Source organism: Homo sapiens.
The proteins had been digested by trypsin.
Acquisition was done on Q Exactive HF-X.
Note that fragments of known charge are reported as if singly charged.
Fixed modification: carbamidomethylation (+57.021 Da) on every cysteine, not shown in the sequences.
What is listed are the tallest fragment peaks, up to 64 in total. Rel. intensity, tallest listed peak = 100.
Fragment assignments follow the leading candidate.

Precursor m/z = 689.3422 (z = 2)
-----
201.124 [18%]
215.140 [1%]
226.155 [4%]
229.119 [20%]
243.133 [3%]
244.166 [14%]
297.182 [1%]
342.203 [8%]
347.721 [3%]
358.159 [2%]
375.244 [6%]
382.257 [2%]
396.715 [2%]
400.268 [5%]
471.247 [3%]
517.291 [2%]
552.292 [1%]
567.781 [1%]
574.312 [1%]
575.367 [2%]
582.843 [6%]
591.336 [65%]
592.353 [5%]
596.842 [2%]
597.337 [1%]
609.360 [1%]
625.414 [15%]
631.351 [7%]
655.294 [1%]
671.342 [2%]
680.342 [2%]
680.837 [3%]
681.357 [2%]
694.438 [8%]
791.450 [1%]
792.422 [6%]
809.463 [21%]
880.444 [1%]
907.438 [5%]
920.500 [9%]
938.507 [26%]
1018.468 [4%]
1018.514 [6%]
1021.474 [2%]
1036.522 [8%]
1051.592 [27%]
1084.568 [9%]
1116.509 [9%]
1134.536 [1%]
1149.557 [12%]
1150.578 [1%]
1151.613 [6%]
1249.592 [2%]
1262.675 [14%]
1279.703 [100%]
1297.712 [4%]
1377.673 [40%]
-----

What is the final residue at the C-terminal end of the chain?
The residue is lysine (K).

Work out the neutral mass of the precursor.
That works out to 1376.670 Da: (m/z − 1.00728) × 2.

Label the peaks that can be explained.
244.166  y2
400.268  y3
625.414  y5
792.422  y6
396.715  y6++
907.438  y7
1149.557  y9
1262.675  y10
229.119  b2
342.203  b3
471.247  b4
1134.536  b9
226.155  y2-H2O
382.257  y3-H2O
694.438  y6-H3PO4
347.721  y6-H3PO4++
809.463  y7-H3PO4
938.507  y8-H3PO4
1018.468  y8-H2O
1051.592  y9-H3PO4
582.843  y10-H3PO4++
655.294  b6-H3PO4
880.444  b8-H3PO4
1036.522  b9-H3PO4
1116.509  b9-H2O
201.124  a2
680.342  precursor-H2O++
680.837  precursor-NH3++
1377.673  precursor
215.140  internal LE-CO
243.133  internal LE
358.159  internal LED

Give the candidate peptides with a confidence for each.
* DLLEDS(+79.97)PKRPK - 99%

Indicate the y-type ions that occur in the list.
y2, y3, y5, y6, y7, y9 and y10.

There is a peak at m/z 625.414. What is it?
m/z 625.414 corresponds to y5, i.e. the last 5 residues (PKRPK), charge 1+.